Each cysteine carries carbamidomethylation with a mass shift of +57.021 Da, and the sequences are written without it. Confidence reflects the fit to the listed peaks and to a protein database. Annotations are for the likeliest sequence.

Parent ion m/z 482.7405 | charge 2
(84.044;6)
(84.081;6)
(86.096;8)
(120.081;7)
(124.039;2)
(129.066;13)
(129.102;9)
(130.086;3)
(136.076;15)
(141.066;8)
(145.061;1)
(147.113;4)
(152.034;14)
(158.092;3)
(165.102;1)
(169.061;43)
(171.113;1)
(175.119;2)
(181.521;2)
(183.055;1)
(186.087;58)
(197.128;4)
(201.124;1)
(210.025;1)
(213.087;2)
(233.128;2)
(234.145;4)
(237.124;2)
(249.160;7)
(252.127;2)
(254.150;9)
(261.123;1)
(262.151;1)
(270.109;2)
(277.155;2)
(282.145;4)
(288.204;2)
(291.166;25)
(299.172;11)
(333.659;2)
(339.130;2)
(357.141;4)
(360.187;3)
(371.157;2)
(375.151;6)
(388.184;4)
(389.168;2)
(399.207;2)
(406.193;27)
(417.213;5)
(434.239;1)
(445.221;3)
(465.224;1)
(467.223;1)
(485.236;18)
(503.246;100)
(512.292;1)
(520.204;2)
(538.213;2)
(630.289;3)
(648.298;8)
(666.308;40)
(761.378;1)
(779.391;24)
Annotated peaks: 84.04 = immonium Q-NH3; 84.08 = immonium K-NH3; 86.10 = immonium L/I; 129.10 = y1-H2O; 130.09 = y1-NH3; 136.08 = immonium Y; 145.06 = int GS; 147.11 = y1; 158.09 = a2; 169.06 = b2-NH3; 186.09 = b2; 213.09 = int PD; 233.13 = int YP-CO; 234.15 = y2; 249.16 = int IY-CO; 252.13 = y5 2+; 261.12 = int YP; 270.11 = int PDG; 277.16 = int IY; 282.15 = b3-NH3; 291.17 = y3; 299.17 = b3; 333.66 = y6 2+; 357.14 = int PDGS; 388.18 = y4-H2O; 389.17 = y4-NH3; 406.19 = y4; 445.22 = y8-H2O 2+; 485.24 = y5-H2O; 503.25 = y5; 648.30 = y6-H2O; 666.31 = y6; 761.38 = y7-H2O; 779.39 = y7
Suggested sequence: GQIYPDGSK (prob. 0.99)
Elemental formula: C42H65N11O15
Calculated monoisotopic mass: 963.4662 Da
Precursor error: +0.3 ppm
Bonds covered: 7 of 8
Neutral mass: 963.466 Da

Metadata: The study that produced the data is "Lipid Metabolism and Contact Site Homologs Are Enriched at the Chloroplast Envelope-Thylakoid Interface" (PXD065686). The sample analysed here came from Lathyrus oleraceus. Conditions of this sample: material: chloroplast membrane fraction; extract: sucrose gradient membrane fraction, in-gel tryptic digest. Peptides were generated by digestion with trypsin. The data come from Orbitrap Eclipse.